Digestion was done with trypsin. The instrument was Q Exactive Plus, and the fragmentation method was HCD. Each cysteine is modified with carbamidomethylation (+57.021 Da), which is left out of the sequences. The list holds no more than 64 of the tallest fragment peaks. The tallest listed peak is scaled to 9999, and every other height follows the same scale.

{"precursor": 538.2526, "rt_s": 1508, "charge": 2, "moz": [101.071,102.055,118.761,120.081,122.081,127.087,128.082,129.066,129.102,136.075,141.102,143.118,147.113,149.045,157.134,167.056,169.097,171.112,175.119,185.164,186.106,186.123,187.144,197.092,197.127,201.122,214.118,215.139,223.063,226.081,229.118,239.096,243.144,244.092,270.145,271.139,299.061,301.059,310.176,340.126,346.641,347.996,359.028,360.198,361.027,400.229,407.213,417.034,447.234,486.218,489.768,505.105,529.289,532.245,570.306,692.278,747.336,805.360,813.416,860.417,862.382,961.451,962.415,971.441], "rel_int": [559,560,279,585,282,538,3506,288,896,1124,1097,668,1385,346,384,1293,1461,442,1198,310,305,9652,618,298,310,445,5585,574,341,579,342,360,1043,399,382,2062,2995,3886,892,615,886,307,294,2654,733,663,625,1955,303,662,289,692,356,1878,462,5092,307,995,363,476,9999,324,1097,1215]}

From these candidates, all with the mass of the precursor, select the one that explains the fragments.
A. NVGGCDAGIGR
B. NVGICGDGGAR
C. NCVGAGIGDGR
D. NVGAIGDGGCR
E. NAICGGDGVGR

Answer: B, NVGICGDGGAR. Ion matches (b and y): 6 for A, 10 for B, 2 for C, 6 for D and 2 for E.

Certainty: high
Identified fragments:
175.119  y1 +R
360.198  y4 +GGA
532.245  y6 +GD
692.278  y7 +C
346.641  y7^2
805.360  y8 +I
862.382  y9 +G
961.451  y10 +V
214.118  b2 +NV
271.139  b3 +G
197.092  b2-NH3
186.123  a2
243.144  a3
101.071  GA-CO internal
129.066  GA internal
143.118  GI-CO internal
171.112  GI internal